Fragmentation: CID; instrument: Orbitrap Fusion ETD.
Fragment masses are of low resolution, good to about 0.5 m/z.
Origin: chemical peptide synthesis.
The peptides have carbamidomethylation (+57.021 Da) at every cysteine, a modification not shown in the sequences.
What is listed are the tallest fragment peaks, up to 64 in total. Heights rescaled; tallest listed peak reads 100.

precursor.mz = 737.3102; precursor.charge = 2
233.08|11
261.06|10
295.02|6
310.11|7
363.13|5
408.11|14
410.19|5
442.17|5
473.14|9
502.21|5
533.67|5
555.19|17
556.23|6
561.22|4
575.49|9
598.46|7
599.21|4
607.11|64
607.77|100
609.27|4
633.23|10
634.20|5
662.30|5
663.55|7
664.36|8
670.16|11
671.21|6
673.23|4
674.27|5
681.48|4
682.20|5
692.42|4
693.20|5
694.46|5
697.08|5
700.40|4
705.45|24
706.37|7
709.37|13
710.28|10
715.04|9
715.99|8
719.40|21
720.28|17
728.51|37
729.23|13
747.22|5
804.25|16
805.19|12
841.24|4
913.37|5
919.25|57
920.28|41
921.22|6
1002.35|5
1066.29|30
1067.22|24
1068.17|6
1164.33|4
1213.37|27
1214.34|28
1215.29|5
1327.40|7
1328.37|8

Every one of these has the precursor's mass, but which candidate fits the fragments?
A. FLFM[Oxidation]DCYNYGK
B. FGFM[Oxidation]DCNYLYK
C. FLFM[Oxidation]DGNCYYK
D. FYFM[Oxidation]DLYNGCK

C
Matched ions (b and y): 12 for A, 5 for B, 18 for C and 3 for D.

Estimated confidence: secure, 99%
Marked peaks: {"233.08": "a2+", "261.06": "b2+", "310.11": "y2+", "408.11": "b3+", "473.14": "y3+", "533.67": "y8++", "555.19": "b4+", "556.23": "b4+ isotope", "607.11": "y9++", "633.23": "y4+", "634.20": "y4+ isotope", "670.16": "b5+", "671.21": "b5+ isotope", "728.51": "p-H2O++", "747.22": "y5+", "804.25": "y6+", "841.24": "b7+", "919.25": "y7+", "920.28": "y7+ isotope", "1066.29": "y8+", "1067.22": "y8+ isotope", "1164.33": "b9+", "1213.37": "y9+", "1327.40": "b10+"}